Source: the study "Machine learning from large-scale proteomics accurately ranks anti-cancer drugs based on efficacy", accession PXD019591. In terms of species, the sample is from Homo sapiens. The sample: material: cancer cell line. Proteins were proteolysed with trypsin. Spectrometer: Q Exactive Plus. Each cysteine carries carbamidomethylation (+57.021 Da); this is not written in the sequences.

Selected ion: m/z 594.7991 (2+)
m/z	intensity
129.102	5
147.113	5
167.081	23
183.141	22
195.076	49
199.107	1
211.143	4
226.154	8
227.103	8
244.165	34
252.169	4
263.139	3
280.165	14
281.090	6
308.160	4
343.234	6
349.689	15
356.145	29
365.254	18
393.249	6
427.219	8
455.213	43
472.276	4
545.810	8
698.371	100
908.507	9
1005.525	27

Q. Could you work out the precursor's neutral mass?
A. 1187.584 Da, found by subtracting 1.00728 from the m/z and multiplying the difference by 2.

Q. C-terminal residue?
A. Lysine [K].

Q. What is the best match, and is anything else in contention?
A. LS(ph)PIPEEVPK
Assignment confidence: 0.99

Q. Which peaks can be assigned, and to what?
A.
129.102: y1-H2O+
147.113: y1+
199.107: internal PE-CO
211.143: internal PI
226.154: y2-H2O+
227.103: internal PE
244.165: y2+
280.165: b3-H3PO4+
281.090: b2+
343.234: y3+
349.689: y6++
356.145: internal PEE
393.249: b4-H3PO4+
455.213: internal PEEV
472.276: y4+
545.810: prec-H3PO4++
698.371: y6+
908.507: y8+

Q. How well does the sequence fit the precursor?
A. Calculated m/z: 594.7992; error: -0.2 ppm.

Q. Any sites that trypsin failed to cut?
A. No site was missed.

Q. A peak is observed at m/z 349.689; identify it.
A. The ion at m/z 349.689 is y6++, corresponding to the last 6 residues (PEEVPK), charge 2+.

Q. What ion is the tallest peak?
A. Ion: y6+. m/z: 698.371. Corresponds to the last 6 residues (PEEVPK), charge 1+.